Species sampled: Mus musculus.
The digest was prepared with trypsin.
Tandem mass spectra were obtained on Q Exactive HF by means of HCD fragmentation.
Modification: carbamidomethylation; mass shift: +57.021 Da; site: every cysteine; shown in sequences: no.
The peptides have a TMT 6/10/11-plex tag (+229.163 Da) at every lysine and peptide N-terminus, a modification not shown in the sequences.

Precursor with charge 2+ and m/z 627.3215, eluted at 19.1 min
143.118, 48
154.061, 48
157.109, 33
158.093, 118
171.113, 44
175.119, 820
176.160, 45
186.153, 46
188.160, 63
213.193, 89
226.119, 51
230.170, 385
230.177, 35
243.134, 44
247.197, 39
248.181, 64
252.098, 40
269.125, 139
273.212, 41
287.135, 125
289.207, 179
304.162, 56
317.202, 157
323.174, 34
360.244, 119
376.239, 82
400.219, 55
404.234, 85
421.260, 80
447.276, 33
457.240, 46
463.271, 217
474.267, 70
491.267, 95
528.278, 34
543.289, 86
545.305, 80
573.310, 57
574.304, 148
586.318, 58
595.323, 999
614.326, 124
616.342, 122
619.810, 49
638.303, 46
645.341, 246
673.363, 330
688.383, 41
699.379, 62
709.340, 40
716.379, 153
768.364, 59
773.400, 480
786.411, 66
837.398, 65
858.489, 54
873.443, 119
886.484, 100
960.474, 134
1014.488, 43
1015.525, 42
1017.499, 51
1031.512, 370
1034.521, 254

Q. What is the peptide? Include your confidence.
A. SSSM[+15.9949]AAGLER
Reliability: almost certain, 99%

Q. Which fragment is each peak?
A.
- prec-CH4SO^2, 595.323
- y1, 175.119
- b7-CH4SO, 773.400
- cleaved tag, 230.170
- b5-CH4SO, 645.341
- a3, 463.271
- a1, 289.207
- b1, 317.202
- b6-CH4SO, 716.379
- b4-CH4SO, 574.304
- y2-NH3, 287.135
- y6, 616.342
- y9-CH4SO, 873.443
- y1-NH3, 158.093
- b8-CH4SO, 886.484
- b3, 491.267
- b2, 404.234
- a2, 376.239
- y5, 545.305
- y4, 474.267
- y8-CH4SO, 786.411
- b7, 837.398
- y7-CH4SO, 699.379
- y2, 304.162
- y3-NH3, 400.219
- y4-NH3, 457.240
- b4, 638.303
- b9-CH4SO, 1015.525
- b5, 709.340
- y5-NH3, 528.278
- y1-H2O, 157.109